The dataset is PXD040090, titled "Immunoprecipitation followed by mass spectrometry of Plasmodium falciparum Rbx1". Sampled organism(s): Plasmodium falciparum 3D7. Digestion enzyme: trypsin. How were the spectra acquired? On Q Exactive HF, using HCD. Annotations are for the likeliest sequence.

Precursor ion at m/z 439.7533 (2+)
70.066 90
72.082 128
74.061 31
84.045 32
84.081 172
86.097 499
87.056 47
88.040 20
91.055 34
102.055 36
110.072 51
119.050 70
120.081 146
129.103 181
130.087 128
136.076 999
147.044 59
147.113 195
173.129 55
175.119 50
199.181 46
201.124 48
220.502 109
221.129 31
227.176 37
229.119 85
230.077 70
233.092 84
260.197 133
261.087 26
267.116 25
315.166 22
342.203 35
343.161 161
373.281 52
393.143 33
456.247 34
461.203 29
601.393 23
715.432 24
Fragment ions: {"imm. K-NH3": 84.081, "imm. L/I": 86.097, "imm. N": 87.056, "imm. D": 88.040, "y1-H2O": 129.103, "y1-NH3": 130.087, "imm. Y": 136.076, "y1": 147.113, "IL-CO internal": 199.181, "DI-CO internal": 201.124, "IL internal": 227.176, "DI internal": 229.119, "ND internal": 230.077, "y2": 260.197, "b2-NH3": 261.087, "DIL internal": 342.203, "NDI internal": 343.161, "y3": 373.281, "b3": 393.143, "NDIL internal": 456.247, "y5": 601.393, "y6": 715.432}
Candidate peptides: {"YNDILLK": 0.99}
Theoretical neutral mass: 877.4909 Da | Precursor mass error: +1.3 ppm | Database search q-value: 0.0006 | Measured neutral mass: 877.492 Da | Stretches of unproven order: none